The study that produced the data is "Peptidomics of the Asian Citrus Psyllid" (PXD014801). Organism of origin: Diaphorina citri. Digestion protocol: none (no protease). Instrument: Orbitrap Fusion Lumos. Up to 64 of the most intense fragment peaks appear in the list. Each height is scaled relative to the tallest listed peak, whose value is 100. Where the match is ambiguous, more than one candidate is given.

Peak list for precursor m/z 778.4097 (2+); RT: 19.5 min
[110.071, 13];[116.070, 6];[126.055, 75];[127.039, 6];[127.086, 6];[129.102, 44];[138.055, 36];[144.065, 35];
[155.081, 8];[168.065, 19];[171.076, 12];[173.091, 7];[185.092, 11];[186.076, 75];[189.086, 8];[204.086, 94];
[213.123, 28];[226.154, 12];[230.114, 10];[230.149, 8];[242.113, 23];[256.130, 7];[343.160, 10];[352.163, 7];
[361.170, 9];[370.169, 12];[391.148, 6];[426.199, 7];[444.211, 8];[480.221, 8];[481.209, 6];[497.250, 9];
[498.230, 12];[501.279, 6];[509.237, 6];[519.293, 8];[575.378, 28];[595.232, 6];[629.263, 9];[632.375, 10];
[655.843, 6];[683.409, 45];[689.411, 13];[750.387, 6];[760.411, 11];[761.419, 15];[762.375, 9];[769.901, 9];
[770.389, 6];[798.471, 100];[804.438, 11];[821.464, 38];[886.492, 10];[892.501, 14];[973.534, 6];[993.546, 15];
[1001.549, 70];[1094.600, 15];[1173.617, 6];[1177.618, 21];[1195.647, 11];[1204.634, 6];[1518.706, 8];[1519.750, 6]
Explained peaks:
m/z 497.250: y4
m/z 821.464: y7 +PKV
m/z 892.501: y8 +A
m/z 993.546: y9 +T
m/z 1094.600: y10 +T
m/z 1195.647: y11 +T
m/z 189.086: b2 +ST
m/z 361.170: b4 +AT
m/z 1173.617: b12
m/z 655.843: b13 2+ +H
m/z 480.221: y4-NH3
m/z 804.438: y7-NH3
m/z 1177.618: y11-H2O
m/z 171.076: b2-H2O
m/z 242.113: b3-H2O
m/z 343.160: b4-H2O
m/z 444.211: b5-H2O
m/z 769.901: precursor-NH3 2+
m/z 689.411: int PKVNHL
m/z 110.071: imm(H)
Candidate peptides:
1. STATTTTAPKVNHLN - high
Chemical formula: C65H110N20O24; Precursor mass error: +3.0 ppm; Bonds covered: 9 of 14; Protein match: Bromodomain-containing protein 3-like isoform X1 (LOC103505688, A0A1S4E749); Residues: 357-371; Organism: Diaphorina citri; Precursor neutral mass: 1554.805 Da; Order not fixed by the main ion series: S1-T2, A3-T4, P9-V11, L14-N15